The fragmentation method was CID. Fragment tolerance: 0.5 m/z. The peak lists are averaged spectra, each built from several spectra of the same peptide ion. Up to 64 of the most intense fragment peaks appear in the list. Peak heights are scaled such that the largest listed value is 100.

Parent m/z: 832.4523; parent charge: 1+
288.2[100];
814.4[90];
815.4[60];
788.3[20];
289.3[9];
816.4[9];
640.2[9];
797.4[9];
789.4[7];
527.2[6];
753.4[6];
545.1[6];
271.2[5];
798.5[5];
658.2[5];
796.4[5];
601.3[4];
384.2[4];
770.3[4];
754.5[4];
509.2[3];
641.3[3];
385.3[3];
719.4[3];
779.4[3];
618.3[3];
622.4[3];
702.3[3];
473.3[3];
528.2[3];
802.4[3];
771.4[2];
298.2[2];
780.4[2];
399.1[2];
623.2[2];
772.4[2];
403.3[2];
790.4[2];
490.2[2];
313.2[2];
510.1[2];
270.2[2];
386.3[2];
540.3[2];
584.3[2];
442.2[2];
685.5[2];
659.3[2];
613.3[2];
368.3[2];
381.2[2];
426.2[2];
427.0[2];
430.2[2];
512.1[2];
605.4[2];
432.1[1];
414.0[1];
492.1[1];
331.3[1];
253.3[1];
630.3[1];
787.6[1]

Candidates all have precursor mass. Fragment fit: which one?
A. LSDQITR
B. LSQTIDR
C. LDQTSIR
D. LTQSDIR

Result: D, LTQSDIR. b and y ions matched in the spectrum: 2 for A, 4 for B, 4 for C and 8 for D.

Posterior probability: 99%
Peak annotations:
y2 +IR 288.2
b6-H2O 640.2
precursor-H2O 814.4
b6-H2O M+1 641.3